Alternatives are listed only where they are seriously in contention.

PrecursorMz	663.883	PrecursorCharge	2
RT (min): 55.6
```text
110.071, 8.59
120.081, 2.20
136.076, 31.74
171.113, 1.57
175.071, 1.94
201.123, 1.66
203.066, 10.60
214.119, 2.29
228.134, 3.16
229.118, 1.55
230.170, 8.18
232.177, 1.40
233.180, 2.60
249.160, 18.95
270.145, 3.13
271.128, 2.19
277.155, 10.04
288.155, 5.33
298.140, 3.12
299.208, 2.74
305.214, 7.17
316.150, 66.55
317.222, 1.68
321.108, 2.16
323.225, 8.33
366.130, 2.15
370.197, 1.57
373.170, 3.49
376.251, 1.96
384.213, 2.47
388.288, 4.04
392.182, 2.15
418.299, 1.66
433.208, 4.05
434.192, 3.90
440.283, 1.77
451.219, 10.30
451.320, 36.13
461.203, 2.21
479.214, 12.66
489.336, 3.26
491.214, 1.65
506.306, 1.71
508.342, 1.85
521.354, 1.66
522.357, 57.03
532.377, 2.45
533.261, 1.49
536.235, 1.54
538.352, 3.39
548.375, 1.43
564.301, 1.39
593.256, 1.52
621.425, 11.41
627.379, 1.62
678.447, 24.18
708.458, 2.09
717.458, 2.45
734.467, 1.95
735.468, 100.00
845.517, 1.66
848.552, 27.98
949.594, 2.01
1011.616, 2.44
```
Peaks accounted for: y1 = 451.320, y2 = 522.357, y3 = 621.425, y4 = 678.447, y5 = 735.468, y6 = 848.552, y7 = 1011.616, b2 = 203.066, b3 = 316.150, b4 = 479.214, b3-H2O = 298.140, b4-H2O = 461.203, a2 = 175.071, a3 = 288.155, a4 = 451.219, internal IG = 171.113, internal DL-CO = 201.123, internal GGV = 214.119, internal IGG = 228.134, internal DL = 229.118, internal LY-CO = 249.160, internal LY = 277.155, internal DLY = 392.182, imm(Y) = 136.076, intact tag = 305.214
Best match: SDLYIGGVAK(tmtpro) (very strong, 99%)
Modifications: a TMTpro tag on K10
Formula: C54[13C]7H100N12[15N]2O18
Bond coverage: 8 of 9
Precursor neutral mass: 1325.751 Da

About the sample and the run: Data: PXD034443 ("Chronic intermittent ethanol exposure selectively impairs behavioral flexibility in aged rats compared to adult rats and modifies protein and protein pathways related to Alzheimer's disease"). Sample species: Rattus norvegicus. Sample details: material: hippocampus; time: young adult (8 weeks old at start); tmt mix: ethanol gavage and water gavage rats; fraction: 20. enzyme=trypsin. Instrument: Q Exactive HF.